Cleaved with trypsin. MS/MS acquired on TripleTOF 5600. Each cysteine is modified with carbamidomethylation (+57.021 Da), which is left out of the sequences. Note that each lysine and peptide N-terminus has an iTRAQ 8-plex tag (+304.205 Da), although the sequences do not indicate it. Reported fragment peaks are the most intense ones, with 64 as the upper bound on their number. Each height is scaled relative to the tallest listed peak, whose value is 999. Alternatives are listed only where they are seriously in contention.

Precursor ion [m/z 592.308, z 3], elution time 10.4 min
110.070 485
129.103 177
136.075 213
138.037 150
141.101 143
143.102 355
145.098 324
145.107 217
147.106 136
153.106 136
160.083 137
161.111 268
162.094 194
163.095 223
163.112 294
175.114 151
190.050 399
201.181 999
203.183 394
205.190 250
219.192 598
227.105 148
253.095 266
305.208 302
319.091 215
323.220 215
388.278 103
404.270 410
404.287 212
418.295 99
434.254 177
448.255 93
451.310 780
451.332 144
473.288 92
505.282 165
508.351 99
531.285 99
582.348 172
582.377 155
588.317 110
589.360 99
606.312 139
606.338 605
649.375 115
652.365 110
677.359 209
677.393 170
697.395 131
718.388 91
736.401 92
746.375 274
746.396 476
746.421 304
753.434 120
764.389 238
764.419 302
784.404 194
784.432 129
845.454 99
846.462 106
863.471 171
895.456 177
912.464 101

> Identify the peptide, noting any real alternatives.
VSDASVQSDMK
Chance of being right: 0.99
Close rivals: none

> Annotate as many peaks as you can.
305.208 (intact tag) | 404.287 (b1) | 451.310 (y1) | 582.348 (y2) | 588.317 (b3-H2O) | 606.338 (b3) | 649.375 (a4) | 677.359 (b4) | 697.395 (y3) | 746.396 (b5-H2O) | 764.419 (b5) | 784.404 (y4) | 845.454 (b6-H2O) | 846.462 (b6-H2O isotope) | 863.471 (b6) | 895.456 (y5-NH3) | 912.464 (y5)

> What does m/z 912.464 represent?
The peak at m/z 912.464 belongs to y5, i.e. the last 5 residues (QSDMK), charge 1+.

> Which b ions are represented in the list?
b1, b3, b4, b5 and b6.

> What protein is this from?
Heat shock cognate 70 kDa protein (Ahy_A04g017187, A0A445DA98), residues 81 to 91.